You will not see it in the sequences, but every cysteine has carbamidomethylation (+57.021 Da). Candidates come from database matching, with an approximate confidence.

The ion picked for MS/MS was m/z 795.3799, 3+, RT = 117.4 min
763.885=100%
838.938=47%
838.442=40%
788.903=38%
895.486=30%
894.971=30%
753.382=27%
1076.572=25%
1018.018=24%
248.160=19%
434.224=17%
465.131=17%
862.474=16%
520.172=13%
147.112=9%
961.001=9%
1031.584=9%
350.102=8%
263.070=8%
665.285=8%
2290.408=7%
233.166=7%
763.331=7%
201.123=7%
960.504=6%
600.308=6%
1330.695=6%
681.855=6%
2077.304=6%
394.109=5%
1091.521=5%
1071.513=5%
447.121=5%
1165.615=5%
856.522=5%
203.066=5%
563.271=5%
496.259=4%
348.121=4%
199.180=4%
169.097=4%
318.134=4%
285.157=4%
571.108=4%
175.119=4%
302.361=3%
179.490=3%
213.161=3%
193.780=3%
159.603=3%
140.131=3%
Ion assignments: y1 147.112 | y2 248.160 | y4 434.224 | y5 563.271 | y10 1076.572 | y14^2+ 753.382 | y15^2+ 788.903 | y16^2+ 838.442 | y17^2+ 894.971 | y18^2+ 960.504 | y19^2+ 1018.018 | y20^2+ 1091.521 | b2 203.066 | b3 350.102 | b4 465.131 | b4-H2O 447.121 | int. IV 213.161 | int. DM[+15.9949] 263.070 | int. M[+15.9949]DM 394.109 | y16^2+ 13C 838.938 | y18^2+ 13C 961.001
Candidate: SDM[+15.9949]DMIVAGTRN[+0.9840]GLLMVEGETK 90%
Elemental formula: C97H166N26O37S3 | Monoisotopic mass: 2383.1069 Da | Explained intensity: 55% | Bonds covered: 12 of 21 | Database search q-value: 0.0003 | From protein: Polyribonucleotide nucleotidyltransferase (pnp, Q6MMS2) | Taxon: Bdellovibrio bacteriovorus | Precursor neutral mass: 2383.118 Da | Stretches of unproven order: S1-D2, G9-N12, G13-V17, G19-E20

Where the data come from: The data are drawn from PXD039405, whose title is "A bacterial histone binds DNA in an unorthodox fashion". Sample conditions: organism: Bdellovibrio bacteriovorus; material: cells; extract: whole cell extract; method: Q Exactive, HCD, 120 min gradient. Proteolysis was carried out with trypsin. Method used for fragmentation: HCD.